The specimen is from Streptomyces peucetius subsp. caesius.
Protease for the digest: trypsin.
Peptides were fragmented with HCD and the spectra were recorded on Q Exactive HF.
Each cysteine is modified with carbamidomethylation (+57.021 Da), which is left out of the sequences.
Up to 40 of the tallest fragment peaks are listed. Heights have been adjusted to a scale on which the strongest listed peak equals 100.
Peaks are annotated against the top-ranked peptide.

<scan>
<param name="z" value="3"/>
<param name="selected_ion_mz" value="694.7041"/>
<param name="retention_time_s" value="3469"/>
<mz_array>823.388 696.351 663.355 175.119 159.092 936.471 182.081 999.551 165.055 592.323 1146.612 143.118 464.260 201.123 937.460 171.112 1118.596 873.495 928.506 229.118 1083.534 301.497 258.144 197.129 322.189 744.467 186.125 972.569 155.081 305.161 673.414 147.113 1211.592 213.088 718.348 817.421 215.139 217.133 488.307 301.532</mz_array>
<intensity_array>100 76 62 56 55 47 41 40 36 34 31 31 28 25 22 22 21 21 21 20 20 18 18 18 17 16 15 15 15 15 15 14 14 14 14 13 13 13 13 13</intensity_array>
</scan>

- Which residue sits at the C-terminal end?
  Arginine, written R.

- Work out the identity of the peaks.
  175.119 = y1 +R, 322.189 = y2 +F, 464.260 = y4 +AA, 592.323 = y5 +Q, 663.355 = y6 +A, 823.388 = y7 +C, 936.471 = y8 +L, 1083.534 = y9 +F, 1211.592 = y11 +GA, 928.506 = b9, 999.551 = b10 +A, 1146.612 = b11 +F, 305.161 = y2-NH3, 197.129 = internal-LT-H2O, 215.139 = internal-LT

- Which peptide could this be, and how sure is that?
  KVVDTNLTGAFLCAQAAFR
Assignment confidence: fairly high

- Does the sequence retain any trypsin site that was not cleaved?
  1: after K1.

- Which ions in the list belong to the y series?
  y1, y2, y4, y5, y6, y7, y8, y9 and y11.

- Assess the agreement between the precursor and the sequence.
  The theoretical m/z is 694.6982, which gives an error of +8.5 ppm.